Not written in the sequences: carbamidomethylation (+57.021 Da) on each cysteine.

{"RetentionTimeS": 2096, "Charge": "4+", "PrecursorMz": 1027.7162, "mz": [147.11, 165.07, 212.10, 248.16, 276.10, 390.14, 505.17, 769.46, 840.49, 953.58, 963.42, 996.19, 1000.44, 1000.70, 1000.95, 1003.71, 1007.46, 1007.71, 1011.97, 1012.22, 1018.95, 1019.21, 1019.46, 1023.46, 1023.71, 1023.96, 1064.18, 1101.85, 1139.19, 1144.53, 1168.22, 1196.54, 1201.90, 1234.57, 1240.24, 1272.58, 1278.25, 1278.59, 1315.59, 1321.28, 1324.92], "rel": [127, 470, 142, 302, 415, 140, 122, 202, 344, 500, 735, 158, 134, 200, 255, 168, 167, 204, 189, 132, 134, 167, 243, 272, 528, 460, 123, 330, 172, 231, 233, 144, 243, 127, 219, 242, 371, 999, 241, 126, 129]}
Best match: M(ox)QNDTAENETTEKEEKSESRQERYEIEETETVTK, probability 0.60
Precursor neutral mass: 4106.836 Da
Peak identities: 147.11: y1 | 212.10: b2-64 | 248.16: y2 | 276.10: b2 | 390.14: b3 | 505.17: b4 | 1023.46: precursor-17(4+) | 1023.71: precursor-17(4+) 13C | 1023.96: precursor-17(4+) 13C2 | 1144.53: y28(3+) | 1168.22: y29(3+) | 1201.90: y30(3+) | 1240.24: y31(3+) | 1278.25: y32(3+) | 1278.59: y32(3+) 13C

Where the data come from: The biological source of the sample is Homo sapiens. Conditions of this sample: clinical group: histologically normal; time: fetal; material: gut; extract: basic reversed-phase peptide fractionation; method: basic reversed-phase fractionation, LTQ Orbitrap Elite; fraction: 06. Digestion of the proteins employed trypsin. Precursors were fragmented using HCD.